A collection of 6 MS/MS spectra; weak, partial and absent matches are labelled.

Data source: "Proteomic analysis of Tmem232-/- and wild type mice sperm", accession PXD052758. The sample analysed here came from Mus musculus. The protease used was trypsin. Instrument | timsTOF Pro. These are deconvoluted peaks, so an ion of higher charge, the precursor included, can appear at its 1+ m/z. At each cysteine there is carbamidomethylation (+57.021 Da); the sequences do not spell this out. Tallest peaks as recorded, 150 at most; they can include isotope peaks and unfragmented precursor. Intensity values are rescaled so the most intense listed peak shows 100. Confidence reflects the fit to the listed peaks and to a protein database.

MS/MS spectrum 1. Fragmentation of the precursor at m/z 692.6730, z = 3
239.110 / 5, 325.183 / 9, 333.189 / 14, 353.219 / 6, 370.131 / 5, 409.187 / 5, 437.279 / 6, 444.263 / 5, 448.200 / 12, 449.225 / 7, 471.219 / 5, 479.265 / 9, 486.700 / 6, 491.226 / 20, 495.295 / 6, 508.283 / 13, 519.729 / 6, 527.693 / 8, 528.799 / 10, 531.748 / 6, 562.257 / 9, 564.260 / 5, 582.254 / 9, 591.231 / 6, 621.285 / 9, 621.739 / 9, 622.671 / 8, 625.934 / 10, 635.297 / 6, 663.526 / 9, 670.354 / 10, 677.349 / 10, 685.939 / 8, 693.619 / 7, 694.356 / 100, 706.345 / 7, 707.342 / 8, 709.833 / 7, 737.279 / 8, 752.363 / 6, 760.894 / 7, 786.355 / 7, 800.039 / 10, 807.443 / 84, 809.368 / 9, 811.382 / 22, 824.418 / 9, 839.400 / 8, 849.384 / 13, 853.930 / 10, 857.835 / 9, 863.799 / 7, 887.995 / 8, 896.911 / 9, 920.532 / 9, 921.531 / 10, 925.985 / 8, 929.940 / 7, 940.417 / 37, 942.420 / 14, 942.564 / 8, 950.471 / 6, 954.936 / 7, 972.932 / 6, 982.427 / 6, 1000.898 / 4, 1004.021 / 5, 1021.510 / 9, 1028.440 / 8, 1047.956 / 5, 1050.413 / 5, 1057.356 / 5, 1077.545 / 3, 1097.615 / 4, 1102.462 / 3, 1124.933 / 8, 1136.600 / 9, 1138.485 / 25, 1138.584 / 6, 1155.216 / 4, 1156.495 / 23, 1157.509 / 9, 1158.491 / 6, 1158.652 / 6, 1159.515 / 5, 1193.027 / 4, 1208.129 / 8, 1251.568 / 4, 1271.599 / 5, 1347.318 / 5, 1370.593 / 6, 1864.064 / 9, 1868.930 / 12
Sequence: AVTHVGMDESEIIFVDWK
Assignment confidence: 90%
Alternatives: none close
Peaks accounted for: y5 = 694.356, y6 = 807.443, b9 = 940.417, b11-H2O = 1138.485, b11 = 1156.495, b8 = 811.382, y2 = 333.189, b5 = 508.283, y7 M+1 = 921.531, y7 = 920.532, y9 = 1136.600, b12^2 = 635.297, b12-H2O = 1251.568

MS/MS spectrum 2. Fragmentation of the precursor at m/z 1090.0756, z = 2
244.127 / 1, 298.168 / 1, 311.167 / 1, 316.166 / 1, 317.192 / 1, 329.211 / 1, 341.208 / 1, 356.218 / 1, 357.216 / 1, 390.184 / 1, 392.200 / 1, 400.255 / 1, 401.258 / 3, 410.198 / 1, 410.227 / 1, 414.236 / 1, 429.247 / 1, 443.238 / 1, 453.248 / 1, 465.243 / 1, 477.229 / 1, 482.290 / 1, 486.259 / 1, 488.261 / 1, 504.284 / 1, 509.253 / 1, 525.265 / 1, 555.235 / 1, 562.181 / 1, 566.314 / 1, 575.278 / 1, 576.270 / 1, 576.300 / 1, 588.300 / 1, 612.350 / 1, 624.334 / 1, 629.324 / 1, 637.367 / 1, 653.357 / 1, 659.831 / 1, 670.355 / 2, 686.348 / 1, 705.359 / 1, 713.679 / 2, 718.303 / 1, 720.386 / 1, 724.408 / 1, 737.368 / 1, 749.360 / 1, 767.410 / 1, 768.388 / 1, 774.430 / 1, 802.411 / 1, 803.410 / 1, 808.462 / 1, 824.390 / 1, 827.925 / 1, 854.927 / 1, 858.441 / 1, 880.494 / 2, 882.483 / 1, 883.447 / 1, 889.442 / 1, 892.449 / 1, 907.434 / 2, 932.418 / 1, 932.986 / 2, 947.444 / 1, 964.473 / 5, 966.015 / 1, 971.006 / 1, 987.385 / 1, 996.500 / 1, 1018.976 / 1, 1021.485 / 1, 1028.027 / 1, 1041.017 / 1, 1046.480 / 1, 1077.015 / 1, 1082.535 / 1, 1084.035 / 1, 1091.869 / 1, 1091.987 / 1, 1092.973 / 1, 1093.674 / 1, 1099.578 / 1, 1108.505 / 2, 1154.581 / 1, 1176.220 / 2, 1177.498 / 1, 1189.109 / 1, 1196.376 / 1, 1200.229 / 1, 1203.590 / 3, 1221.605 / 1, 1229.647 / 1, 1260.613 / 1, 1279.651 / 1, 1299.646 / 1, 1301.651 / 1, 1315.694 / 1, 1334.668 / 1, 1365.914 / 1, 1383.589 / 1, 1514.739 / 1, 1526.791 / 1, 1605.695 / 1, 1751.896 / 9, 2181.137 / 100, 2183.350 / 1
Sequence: SGVALPGAAGVPADSEAGLLEAAR
Assignment confidence: 60%
Alternatives: none close
Peaks accounted for: y19 = 1751.896, b11 = 880.494, y20^2 = 932.986, b8 = 653.357, y13 = 1299.646, y18^2 = 827.925, y3 = 317.192, b3 = 244.127

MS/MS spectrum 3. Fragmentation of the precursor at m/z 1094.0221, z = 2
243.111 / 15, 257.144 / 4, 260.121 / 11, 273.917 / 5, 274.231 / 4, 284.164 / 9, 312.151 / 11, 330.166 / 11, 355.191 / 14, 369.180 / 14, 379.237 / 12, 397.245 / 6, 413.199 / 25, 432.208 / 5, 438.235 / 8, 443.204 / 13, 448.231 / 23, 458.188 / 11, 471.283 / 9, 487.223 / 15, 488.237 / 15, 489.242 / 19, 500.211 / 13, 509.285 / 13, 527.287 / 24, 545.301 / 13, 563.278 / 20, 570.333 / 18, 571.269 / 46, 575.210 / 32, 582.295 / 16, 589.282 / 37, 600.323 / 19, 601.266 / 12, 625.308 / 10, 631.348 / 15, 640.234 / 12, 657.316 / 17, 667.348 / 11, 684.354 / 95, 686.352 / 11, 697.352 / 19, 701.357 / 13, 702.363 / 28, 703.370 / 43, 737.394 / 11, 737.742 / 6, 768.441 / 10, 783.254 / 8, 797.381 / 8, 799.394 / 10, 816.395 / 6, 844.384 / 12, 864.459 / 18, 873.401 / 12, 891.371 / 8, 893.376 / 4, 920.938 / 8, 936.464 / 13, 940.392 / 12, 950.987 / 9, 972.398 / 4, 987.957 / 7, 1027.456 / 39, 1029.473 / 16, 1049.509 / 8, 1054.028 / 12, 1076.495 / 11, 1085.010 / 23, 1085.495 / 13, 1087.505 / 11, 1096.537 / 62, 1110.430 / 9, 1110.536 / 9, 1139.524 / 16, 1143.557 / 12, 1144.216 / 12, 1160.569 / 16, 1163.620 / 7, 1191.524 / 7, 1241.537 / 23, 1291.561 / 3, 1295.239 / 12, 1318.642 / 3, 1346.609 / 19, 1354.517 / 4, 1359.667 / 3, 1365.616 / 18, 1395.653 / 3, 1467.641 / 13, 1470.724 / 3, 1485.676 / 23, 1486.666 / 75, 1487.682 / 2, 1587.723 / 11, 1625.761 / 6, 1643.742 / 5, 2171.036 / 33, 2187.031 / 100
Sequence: ISELTGTPFDVESDTFCLR
Assignment confidence: 90%
Alternatives: none close
Peaks accounted for: p = 2187.031, b7-H2O = 684.354, y8 = 1027.456, b7 = 702.363, p-H2O^2 = 1085.010, y12 = 1485.676, y10 = 1241.537, y3 = 448.231, b11 = 1160.569, y12-H2O = 1467.641, p-NH3^2 = 1085.495, b3 = 330.166, b3-H2O = 312.151, y16-NH3^2 = 920.938, y14 = 1643.742

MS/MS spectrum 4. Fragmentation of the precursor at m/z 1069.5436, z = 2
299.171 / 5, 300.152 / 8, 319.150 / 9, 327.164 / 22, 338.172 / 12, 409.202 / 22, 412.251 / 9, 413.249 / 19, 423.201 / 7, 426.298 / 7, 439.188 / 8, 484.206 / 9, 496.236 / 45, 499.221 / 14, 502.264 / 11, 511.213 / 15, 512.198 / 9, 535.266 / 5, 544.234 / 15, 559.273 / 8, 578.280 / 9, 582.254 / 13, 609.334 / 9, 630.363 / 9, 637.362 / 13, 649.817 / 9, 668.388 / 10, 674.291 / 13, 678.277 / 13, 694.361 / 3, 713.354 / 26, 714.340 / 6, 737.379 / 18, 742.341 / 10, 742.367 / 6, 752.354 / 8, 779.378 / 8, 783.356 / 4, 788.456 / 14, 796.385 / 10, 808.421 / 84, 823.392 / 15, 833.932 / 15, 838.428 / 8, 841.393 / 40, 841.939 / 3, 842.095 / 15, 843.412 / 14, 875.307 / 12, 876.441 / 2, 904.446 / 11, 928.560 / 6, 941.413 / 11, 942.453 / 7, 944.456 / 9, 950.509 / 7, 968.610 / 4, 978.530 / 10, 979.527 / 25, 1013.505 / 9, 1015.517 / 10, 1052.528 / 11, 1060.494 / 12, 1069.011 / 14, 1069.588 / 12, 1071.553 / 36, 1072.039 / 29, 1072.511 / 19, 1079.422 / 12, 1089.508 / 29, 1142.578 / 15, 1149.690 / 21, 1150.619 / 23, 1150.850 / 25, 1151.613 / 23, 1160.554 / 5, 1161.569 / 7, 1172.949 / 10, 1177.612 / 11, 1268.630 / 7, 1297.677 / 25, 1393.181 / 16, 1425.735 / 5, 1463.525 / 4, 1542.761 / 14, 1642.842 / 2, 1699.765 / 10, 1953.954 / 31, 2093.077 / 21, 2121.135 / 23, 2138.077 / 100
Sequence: LAQVADDGAFTAGLAQLSFDK
Assignment confidence: 99%
Alternatives: none close
Peaks accounted for: p = 2138.077, y7 = 808.421, y4 = 496.236, b9 = 841.393, y19 = 1953.954, b11 = 1089.508, b7 = 713.354, y12 = 1297.677, y11 = 1150.619, y11 M+1 = 1151.613, y3 = 409.202, b11-NH3 = 1072.511, y6 = 737.379, b9-H2O = 823.392, y18-H2O^2 = 904.446, y9 = 978.530, b4 = 412.251, y5 = 609.334, b8-H2O = 752.354, y14 = 1425.735, b12 = 1160.554, internal AQV = 299.171, b17 = 1642.842

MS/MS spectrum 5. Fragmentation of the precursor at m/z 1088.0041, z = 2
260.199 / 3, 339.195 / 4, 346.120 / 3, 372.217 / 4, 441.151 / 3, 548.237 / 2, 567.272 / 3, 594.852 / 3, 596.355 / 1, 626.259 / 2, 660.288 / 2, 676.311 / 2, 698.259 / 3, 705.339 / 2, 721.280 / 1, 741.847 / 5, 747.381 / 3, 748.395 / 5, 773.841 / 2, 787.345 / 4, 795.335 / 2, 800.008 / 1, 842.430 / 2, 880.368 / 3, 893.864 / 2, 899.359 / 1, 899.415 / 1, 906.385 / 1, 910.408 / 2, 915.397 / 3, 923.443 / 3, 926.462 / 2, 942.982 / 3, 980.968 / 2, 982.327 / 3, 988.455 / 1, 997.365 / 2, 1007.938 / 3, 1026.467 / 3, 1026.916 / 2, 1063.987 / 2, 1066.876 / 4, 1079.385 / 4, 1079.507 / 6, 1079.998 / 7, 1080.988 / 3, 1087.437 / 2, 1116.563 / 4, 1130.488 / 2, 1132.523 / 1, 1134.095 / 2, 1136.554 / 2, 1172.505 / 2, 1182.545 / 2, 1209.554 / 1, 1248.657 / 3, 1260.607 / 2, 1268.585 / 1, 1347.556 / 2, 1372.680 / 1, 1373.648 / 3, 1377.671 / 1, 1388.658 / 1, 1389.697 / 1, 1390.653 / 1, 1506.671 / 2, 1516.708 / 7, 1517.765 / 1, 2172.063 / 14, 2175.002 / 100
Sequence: EAEESLQQQQQEQEETLK
Assignment confidence: 90%
Alternatives: none close
Peaks accounted for: p = 2175.002, y12 = 1516.708, p-NH3^2 = 1079.507, b7 = 787.345, b8 = 915.397, y2 = 260.199, y15^2 = 923.443, y6 = 747.381, y10 = 1260.607, y9 = 1132.523, y11 = 1388.658

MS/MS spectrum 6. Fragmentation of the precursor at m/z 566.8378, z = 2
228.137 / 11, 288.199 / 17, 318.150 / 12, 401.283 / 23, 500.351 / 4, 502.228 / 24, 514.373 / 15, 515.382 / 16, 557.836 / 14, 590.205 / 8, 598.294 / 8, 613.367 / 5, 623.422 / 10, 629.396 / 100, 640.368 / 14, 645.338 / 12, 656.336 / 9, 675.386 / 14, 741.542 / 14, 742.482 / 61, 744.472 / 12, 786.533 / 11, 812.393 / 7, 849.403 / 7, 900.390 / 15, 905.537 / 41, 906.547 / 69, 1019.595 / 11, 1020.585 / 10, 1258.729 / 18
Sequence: LNYLDILLR
Assignment confidence: 99%
Alternatives: none close
Peaks accounted for: y5 = 629.396, y6 = 742.482, y7 = 905.537, y3 = 401.283, y2 = 288.199, y4 = 514.373, p-H2O^2 = 557.836, b2 = 228.137, y8 = 1019.595